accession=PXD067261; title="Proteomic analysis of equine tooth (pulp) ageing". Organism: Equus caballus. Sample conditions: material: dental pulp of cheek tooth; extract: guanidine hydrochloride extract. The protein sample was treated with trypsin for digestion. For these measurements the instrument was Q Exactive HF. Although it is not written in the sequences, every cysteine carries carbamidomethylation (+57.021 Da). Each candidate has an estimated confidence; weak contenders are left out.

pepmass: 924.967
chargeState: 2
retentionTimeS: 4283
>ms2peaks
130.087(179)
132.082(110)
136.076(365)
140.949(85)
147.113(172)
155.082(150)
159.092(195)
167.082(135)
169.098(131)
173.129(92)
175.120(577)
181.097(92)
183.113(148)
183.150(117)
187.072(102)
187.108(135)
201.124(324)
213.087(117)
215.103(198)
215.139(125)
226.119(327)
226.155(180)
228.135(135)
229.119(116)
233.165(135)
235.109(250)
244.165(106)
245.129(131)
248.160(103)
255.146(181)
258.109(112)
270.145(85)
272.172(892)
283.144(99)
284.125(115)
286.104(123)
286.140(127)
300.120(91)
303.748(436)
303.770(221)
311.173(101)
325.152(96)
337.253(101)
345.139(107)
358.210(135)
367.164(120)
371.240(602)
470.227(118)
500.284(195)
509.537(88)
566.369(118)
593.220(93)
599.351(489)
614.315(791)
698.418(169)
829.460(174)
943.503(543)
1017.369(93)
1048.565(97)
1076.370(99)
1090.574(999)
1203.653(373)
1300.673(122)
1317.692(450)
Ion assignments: 175.12 = y1+ +R, 272.17 = y2+ +P, 371.24 = y3+ +V, 500.28 = y4+ +E, 599.35 = y5+ +V, 698.42 = y6+ +V, 829.46 = y7+ +M, 943.50 = y8+ +N, 1090.57 = y9+ +F, 1203.65 = y10+ +L, 1317.69 = y11+ +N, 215.10 = b2+ +VD, 255.15 = y2-NH3+, 1300.67 = y11-NH3+, 284.13 = b3-H2O+, 187.11 = a2+, 201.12 = int(VE-CO), 228.14 = int(NL), 229.12 = int(VE), 345.14 = int(TEN)
Best hit: VDSTENLFNMVVEVPR (99%)
Chemical formula: C80H129N21O27S
Explained intensity: 50%
Bonds covered: 12 of 15
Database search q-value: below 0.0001
Source protein: inorganic diphosphatase (PPA2, A0A3Q2I8U5)
Protein positions: 67-82
Species: Equus caballus